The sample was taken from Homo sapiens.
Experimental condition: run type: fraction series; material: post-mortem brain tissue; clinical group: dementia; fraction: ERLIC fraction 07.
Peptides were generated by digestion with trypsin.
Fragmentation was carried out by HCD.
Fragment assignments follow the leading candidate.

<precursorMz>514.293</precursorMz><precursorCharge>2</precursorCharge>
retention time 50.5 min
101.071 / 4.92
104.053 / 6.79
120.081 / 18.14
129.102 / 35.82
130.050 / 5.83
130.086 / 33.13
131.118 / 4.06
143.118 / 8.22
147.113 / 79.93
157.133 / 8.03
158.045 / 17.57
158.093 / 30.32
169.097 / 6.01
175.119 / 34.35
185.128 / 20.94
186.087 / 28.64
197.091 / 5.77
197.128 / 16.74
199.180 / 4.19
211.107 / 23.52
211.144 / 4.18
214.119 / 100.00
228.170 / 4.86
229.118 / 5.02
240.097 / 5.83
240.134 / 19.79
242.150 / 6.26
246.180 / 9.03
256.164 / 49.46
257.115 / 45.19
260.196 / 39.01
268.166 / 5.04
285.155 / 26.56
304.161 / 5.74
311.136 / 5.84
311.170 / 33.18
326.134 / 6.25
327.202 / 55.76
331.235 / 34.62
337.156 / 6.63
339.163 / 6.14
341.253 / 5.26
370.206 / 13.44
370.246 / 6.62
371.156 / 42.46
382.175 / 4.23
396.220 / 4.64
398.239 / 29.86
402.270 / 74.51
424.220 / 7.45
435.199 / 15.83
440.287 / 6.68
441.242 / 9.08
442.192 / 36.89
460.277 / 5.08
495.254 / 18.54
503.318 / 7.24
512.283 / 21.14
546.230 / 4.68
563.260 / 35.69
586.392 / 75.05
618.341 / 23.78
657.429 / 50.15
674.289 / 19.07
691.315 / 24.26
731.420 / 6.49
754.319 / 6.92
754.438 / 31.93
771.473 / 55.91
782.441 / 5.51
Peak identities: 129.102 [y1-18], 130.050 [a1], 130.086 [y1-17], 147.113 [y1], 157.133 [internal-AI-28], 158.045 [b1], 158.093 [internal-NA-28], 185.128 [internal-AI], 186.087 [internal-NA], 214.119 [internal-VN], 229.118 [a2], 256.164 [internal-AAI], 257.115 [b2], 260.196 [y2], 285.155 [internal-VNA], 327.202 [internal-AAIA], 331.235 [y3], 370.206 [internal-NAAI], 371.156 [b3], 402.270 [y4], 442.192 [b4], 586.392 [y6], 657.429 [y7], 754.438 [y8-17], 771.473 [y8]
Putative peptide: [Acetyl]-DVNAAIAAIK
Match confidence: 99%
Alternatives: -
Share of listed intensity explained: 66% | Observed mass: 1026.571 Da | Order taken from the database: A5-I6